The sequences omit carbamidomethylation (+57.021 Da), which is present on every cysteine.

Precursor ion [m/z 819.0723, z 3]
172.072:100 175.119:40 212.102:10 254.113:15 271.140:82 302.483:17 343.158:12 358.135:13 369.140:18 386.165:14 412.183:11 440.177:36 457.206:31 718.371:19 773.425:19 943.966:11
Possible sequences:
1. NGVDAIYTADPNKHADAERIER	90%
Elemental formula: C103H163N33O37
Calculated monoisotopic mass: 2454.1888 Da
Mass error: +2.6 ppm
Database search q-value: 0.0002
Source protein: UMP kinase (pyrH, A0ACD4B1L8)
Location: 162-183
Neutral mass: 2454.195 Da
Order not fixed by the main ion series: N1-G2, I6-D10, P11-D16, A17-E21
Peak assignments:
172.072 → b2
175.119 → y1
212.102 → internal-PN
254.113 → b3-NH3
271.140 → b3
343.158 → internal-GVDA
369.140 → b4-NH3
386.165 → b4
440.177 → b5-NH3
457.206 → b5
718.371 → y12++
773.425 → y6

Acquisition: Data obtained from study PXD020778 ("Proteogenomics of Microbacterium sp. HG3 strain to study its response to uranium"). Taxon: Microbacterium sp. Experimental condition: strain: HG3. Digested with trypsin. The mass spectrometer used for acquisition was Q Exactive HF.